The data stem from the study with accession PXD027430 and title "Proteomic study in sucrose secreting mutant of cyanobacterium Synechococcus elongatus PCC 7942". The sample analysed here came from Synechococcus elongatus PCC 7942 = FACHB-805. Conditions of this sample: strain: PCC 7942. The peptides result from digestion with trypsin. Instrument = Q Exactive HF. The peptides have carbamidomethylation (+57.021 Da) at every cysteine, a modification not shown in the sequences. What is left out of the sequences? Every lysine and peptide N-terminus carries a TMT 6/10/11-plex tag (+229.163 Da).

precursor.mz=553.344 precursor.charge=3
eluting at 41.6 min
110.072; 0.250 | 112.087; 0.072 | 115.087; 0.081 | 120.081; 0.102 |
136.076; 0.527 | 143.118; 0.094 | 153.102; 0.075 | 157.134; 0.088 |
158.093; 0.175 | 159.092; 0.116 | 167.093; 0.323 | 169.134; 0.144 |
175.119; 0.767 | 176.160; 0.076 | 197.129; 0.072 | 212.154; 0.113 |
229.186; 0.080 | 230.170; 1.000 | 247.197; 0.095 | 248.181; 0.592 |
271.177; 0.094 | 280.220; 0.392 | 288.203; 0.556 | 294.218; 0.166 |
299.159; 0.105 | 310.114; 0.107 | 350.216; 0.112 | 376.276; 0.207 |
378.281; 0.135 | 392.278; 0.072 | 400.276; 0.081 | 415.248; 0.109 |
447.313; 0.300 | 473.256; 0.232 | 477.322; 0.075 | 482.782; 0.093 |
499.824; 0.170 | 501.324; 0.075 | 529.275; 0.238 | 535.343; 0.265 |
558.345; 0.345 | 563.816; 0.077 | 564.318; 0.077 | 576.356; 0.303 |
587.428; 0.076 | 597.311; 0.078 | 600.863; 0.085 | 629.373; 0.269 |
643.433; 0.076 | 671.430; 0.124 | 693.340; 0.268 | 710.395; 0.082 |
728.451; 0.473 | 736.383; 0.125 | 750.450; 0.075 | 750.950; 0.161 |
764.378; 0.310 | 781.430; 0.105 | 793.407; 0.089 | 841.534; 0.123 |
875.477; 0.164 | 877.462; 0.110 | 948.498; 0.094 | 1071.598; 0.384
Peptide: KPVSGAAMGLIR - secure, 99%
Elemental formula: C68[13C]8H134N18[15N]2O18S
Theoretical neutral mass: 1657.0115 Da
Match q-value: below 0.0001
Neutral mass: 1657.010 Da
Residues whose order the peaks leave open: P2-V3, S4-A6
Fragment annotation: 112.087 [imm. R-NH3], 158.093 [y1-NH3+], 175.119 [y1+], 230.170 [tag ion], 271.177 [y2-NH3+], 288.203 [y2+], 294.218 [b1++], 392.278 [b3++], 499.824 [b6++], 535.343 [b7++], 587.428 [b1+], 600.863 [b8++], 629.373 [b9++], 875.477 [y9+], 1071.598 [y11+]